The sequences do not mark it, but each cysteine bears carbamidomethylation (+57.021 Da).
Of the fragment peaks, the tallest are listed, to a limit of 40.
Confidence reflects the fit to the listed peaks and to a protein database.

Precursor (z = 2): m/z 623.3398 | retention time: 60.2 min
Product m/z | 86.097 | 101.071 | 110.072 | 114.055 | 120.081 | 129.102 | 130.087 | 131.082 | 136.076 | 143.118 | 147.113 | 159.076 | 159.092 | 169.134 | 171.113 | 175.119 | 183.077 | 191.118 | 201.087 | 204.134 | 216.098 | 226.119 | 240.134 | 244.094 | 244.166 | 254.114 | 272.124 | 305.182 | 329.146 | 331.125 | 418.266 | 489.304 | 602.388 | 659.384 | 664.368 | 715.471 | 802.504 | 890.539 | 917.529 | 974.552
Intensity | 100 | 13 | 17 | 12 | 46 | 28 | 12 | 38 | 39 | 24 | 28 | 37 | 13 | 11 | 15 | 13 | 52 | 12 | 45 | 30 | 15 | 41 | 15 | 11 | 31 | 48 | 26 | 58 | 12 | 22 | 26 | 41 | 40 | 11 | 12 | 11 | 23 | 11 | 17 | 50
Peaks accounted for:
y1 147.113
y2 204.134
y3 305.182
y4 418.266
y5 489.304
y6 602.388
y7 715.471
y8 802.504
y9 917.529
y10 974.552
b1 114.055
b2 201.087
b3 272.124
b4 329.146
y1-H2O 129.102
y1-NH3 130.087
b2-H2O 183.077
b3-H2O 254.114
internal-SA-CO 131.082
internal-SA 159.076
internal-SAG 216.098
internal-AGD 244.094
internal-SAGD 331.125
imm L/I 86.097
Peptide: [Acetyl]-ASAGDSILALTGK [almost certain]
Modified residues: acetylation on the N-terminus; Formula: C53H92N14O20; Error: +3.1 ppm; Intensity explained: 71%; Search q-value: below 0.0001

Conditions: Digestion was done with trypsin. Fragmented by HCD.